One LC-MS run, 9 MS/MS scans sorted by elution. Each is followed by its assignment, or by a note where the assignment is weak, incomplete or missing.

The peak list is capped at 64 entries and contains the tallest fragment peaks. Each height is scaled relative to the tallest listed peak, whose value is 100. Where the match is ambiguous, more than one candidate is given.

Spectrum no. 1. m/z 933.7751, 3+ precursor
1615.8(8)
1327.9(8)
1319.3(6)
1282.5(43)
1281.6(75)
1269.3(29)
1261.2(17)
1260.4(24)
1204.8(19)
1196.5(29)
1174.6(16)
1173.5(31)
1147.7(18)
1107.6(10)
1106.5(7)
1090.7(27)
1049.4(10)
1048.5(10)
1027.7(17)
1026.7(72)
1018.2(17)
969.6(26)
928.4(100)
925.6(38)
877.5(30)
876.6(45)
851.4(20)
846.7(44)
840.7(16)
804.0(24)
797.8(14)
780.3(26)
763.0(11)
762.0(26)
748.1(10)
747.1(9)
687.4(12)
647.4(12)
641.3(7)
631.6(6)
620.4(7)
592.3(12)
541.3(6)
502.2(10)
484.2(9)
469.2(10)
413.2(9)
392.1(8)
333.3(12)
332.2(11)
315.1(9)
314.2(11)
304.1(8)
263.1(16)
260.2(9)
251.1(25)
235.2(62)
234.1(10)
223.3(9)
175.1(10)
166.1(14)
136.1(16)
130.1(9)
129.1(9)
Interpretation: unidentified

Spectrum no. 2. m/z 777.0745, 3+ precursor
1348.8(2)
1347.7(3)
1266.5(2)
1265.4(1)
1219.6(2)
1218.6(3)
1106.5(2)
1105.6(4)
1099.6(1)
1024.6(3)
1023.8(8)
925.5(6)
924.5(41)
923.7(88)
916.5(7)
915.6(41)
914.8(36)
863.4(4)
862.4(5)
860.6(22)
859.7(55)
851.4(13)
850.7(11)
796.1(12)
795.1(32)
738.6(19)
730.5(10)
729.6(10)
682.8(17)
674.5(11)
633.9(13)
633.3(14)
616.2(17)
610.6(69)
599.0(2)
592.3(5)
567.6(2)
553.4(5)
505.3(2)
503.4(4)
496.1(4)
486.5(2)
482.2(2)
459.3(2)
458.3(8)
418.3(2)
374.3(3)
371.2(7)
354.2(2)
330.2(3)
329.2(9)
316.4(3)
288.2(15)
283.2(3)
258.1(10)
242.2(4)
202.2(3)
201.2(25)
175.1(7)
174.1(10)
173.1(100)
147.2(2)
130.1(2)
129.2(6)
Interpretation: unidentified

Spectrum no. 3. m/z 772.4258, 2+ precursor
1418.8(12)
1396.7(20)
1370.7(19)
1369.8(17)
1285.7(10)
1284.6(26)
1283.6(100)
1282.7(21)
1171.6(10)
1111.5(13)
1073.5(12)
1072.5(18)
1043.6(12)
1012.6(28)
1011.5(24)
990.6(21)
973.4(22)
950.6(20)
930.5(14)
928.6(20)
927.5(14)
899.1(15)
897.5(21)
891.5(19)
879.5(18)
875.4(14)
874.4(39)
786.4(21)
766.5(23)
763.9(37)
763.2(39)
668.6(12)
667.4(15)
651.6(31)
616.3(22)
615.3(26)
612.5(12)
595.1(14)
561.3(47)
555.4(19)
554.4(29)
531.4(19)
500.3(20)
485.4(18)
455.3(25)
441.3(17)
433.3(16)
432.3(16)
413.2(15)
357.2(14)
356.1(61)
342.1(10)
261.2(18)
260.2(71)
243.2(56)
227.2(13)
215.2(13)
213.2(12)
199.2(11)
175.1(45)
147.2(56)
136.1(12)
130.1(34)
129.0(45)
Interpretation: unidentified

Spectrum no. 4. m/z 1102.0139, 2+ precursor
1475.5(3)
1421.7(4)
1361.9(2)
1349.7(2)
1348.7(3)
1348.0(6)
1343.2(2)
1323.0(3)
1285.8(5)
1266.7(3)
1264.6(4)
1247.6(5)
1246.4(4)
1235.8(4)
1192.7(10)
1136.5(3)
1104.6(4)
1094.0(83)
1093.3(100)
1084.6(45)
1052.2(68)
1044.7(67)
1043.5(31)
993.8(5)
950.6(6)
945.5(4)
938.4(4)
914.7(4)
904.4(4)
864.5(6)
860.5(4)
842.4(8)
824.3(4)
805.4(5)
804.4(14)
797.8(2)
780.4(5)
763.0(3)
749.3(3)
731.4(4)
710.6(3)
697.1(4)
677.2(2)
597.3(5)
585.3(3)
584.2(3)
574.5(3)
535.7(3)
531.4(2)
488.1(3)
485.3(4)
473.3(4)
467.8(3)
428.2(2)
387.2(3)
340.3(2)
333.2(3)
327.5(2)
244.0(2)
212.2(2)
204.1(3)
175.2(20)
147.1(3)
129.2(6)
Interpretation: unassigned

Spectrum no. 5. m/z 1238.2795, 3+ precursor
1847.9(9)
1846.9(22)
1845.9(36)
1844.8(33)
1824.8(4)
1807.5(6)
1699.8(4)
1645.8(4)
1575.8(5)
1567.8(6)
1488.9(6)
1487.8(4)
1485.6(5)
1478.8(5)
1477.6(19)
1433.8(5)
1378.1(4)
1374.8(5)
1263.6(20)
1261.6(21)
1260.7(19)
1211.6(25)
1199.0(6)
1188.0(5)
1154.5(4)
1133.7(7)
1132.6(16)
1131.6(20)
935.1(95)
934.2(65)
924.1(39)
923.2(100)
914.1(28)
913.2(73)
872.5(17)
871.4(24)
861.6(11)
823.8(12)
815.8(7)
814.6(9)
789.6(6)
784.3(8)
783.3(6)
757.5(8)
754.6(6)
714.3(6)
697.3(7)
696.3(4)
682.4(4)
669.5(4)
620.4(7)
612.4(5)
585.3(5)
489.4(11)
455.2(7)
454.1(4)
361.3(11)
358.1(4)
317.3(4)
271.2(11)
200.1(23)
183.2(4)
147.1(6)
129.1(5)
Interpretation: unassigned

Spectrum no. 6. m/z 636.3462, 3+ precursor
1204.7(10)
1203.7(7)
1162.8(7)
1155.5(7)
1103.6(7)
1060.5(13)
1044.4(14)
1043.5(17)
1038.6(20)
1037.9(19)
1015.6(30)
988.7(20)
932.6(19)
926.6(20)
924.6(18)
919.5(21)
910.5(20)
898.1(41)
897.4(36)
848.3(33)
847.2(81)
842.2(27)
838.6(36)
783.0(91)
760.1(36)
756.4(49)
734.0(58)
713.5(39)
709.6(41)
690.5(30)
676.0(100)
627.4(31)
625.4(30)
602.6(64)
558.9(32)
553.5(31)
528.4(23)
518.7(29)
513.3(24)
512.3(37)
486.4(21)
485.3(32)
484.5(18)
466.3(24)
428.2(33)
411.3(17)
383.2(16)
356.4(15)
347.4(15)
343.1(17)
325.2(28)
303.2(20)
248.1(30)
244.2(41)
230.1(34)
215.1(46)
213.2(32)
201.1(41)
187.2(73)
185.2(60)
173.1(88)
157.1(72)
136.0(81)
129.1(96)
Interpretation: ITQVDFPPREIVTYTK
Conf.: 98%
Not ruled out: none found
Peak identities:
1204.7(10) "unknown"
1203.7(7) "y10"
1162.8(7) "unknown"
1155.5(7) "a10"
1103.6(7) "unknown"
1060.5(13) "unknown"
1044.4(14) "unknown"
1043.5(17) "unknown"
1038.6(20) "unknown"
1037.9(19) "unknown"
1015.6(30) "unknown"
988.7(20) "unknown"
932.6(19) "unknown"
926.6(20) "unknown"
924.6(18) "unknown"
919.5(21) "unknown"
910.5(20) "unknown"
898.1(41) "unknown"
897.4(36) "y15++"
848.3(33) "unknown"
847.2(81) "y14++"
842.2(27) "unknown"
838.6(36) "unknown"
783.0(91) "y13++"
760.1(36) "unknown"
756.4(49) "unknown"
734.0(58) "unknown"
713.5(39) "unknown"
709.6(41) "unknown"
690.5(30) "unknown"
676.0(100) "y11++"
627.4(31) "unknown"
625.4(30) "unknown"
602.6(64) "y10++"
558.9(32) "unknown"
553.5(31) "unknown"
528.4(23) "unknown"
518.7(29) "unknown"
513.3(24) "unknown"
512.3(37) "y4"
486.4(21) "unknown"
485.3(32) "unknown"
484.5(18) "unknown"
466.3(24) "unknown"
428.2(33) "unknown"
411.3(17) "y3"
383.2(16) "unknown"
356.4(15) "unknown"
347.4(15) "unknown"
343.1(17) "b3"
325.2(28) "b3-H2O"
303.2(20) "unknown"
248.1(30) "y2"
244.2(41) "unknown"
230.1(34) "unknown"
215.1(46) "b2"
213.2(32) "unknown"
201.1(41) "unknown"
187.2(73) "a2"
185.2(60) "unknown"
173.1(88) "unknown"
157.1(72) "unknown"
136.0(81) "Y immonium"
129.1(96) "y1-H2O"

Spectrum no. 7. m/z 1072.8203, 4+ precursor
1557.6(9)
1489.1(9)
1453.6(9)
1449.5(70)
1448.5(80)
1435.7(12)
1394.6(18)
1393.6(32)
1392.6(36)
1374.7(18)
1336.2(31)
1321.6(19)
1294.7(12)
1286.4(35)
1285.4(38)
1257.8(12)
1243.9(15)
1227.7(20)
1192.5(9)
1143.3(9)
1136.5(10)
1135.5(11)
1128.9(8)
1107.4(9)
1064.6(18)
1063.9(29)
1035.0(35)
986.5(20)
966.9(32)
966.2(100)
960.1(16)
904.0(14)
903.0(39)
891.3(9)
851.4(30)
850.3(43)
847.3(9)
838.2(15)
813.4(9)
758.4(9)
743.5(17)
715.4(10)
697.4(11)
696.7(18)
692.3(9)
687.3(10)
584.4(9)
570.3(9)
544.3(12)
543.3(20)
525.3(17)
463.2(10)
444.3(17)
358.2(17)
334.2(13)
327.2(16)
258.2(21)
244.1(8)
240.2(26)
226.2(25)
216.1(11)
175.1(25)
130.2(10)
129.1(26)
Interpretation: unknown

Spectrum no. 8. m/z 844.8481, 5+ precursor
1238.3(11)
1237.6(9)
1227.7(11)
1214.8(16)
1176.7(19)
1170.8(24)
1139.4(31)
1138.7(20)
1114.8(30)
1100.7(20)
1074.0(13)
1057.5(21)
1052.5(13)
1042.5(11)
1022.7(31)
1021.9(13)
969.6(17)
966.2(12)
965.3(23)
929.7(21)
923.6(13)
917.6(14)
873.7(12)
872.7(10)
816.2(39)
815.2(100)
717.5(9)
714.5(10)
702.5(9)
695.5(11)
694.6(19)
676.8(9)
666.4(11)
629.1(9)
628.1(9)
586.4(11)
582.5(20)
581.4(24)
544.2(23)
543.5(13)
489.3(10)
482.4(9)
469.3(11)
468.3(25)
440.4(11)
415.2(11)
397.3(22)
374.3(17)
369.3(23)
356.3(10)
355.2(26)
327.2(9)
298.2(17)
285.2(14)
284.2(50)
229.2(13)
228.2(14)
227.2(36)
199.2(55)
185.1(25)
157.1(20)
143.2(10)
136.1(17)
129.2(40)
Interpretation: no confident match

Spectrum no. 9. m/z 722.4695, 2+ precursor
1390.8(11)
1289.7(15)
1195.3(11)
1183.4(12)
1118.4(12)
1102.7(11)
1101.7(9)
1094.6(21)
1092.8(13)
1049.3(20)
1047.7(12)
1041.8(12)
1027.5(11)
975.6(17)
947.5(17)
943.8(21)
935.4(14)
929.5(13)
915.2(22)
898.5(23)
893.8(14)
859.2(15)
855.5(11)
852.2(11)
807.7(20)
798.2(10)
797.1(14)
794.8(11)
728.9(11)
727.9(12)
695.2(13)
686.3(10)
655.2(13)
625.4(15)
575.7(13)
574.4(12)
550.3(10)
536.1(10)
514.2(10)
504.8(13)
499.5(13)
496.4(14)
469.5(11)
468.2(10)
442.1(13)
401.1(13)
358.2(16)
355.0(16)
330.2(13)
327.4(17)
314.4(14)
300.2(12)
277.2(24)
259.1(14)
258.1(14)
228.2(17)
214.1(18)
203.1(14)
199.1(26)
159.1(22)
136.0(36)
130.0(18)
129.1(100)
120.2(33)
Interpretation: not identified

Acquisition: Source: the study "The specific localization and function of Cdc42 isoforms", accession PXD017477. The specimen is from Homo sapiens. Recorded for this sample: strain: HEK; material: cell lysate; extract: GFP-Trap immunoprecipitation, on-bead trypsin/LysC digest; time: 2 days after transfection. Protease for the digest: trypsin. Acquired on Orbitrap Fusion with HCD. Fragment tolerance: 0.5 m/z.